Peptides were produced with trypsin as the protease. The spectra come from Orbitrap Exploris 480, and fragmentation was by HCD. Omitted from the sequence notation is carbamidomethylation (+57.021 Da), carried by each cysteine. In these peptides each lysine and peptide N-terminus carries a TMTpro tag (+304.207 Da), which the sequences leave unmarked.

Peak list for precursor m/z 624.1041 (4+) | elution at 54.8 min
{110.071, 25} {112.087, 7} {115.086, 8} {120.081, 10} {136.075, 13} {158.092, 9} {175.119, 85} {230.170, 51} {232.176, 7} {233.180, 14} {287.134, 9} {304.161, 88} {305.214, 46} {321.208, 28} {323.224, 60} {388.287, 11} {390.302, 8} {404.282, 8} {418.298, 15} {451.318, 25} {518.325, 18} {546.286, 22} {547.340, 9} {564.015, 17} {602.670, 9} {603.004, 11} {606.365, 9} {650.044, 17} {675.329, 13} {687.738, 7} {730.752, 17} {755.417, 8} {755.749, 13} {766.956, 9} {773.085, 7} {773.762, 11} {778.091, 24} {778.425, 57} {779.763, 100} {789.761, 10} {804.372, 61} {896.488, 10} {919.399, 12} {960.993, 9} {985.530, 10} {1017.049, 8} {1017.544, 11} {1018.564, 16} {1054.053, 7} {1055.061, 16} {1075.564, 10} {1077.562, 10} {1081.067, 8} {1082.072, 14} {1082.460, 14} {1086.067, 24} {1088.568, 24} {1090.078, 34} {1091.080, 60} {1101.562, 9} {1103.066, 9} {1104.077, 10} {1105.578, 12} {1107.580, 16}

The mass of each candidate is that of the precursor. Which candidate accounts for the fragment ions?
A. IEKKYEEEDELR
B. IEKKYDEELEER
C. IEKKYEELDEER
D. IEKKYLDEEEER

B fits best.

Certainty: 0.99
Fragment assignments: 304.161 is y2, 175.119 is y1, 804.372 is y6, 305.214 is cleaved tag, 546.286 is y4, 650.044 is b8^3, 730.752 is b10^3, 564.015 is b6^3, 418.298 is b1, 1082.460 is y8, 136.075 is imm Y, 675.329 is y5, 919.399 is y7, 773.762 is b11^3, 547.340 is b2, 158.092 is y1-NH3, 287.134 is y2-NH3, 390.302 is a1, 112.087 is imm R-NH3, 687.738 is b9^3